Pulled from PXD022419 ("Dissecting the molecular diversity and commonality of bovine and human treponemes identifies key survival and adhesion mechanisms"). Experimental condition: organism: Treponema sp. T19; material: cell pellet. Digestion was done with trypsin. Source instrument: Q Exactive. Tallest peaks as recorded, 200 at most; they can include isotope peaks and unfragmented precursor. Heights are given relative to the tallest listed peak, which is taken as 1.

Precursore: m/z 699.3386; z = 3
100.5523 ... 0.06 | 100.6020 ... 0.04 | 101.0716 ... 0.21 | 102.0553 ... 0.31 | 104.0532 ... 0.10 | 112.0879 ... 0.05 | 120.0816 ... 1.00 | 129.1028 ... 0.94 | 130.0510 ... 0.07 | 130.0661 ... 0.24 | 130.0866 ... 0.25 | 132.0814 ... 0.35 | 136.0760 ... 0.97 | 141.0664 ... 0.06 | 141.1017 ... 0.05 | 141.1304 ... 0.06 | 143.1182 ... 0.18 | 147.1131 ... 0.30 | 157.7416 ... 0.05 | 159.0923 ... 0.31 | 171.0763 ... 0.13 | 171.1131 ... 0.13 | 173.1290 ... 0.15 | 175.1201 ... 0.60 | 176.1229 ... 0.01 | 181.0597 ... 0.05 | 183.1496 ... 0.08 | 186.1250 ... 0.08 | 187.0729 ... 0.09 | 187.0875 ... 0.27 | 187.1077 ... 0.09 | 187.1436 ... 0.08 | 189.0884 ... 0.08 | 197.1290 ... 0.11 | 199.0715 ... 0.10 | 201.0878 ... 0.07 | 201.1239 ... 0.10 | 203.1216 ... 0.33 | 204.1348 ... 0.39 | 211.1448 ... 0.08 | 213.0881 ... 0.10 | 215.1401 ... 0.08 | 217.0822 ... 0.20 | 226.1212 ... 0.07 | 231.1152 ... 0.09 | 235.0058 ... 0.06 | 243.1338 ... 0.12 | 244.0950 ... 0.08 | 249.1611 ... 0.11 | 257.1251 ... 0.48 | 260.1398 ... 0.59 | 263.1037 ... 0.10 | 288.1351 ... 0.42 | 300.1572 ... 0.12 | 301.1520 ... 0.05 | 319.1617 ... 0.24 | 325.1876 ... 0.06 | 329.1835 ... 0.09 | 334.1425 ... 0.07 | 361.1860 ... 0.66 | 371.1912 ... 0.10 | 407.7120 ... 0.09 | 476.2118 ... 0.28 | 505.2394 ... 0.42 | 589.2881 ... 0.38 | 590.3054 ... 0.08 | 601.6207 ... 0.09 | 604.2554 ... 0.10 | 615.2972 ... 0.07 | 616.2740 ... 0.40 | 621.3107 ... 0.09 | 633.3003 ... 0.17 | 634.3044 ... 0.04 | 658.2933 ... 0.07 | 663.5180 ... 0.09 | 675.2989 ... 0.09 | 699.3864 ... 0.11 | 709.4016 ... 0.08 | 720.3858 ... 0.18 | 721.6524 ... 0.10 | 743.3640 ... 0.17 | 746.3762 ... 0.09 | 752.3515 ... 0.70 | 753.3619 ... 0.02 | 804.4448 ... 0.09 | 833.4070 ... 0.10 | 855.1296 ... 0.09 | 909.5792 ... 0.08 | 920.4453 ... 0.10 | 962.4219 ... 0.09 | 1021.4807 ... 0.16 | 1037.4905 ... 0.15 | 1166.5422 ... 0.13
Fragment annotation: 136.0760 = Y immonium, 752.3515 = y6+, 361.1860 = y3+, 175.1201 = y1+, 589.2881 = y5+, 203.1216 = a2+, 102.0553 = E immonium, 476.2118 = y4+, 1037.4905 = y9+, 1166.5422 = y10+, 300.1572 = GLE internal, 371.1912 = AGLE internal, 104.0532 = M immonium, 231.1152 = b2+, 112.0879 = R-NH3 immonium, 753.3619 = y6+ isotope, 176.1229 = y1+ isotope
Proposed sequence: MVAGLEEISEGDLYIDGER, probability 90%
Molecular formula: C89H142N22O34S | Bonds covered: 8 of 18 | Residues whose order the peaks leave open: M1-V2, A3-S9, G11-L13, G17-E18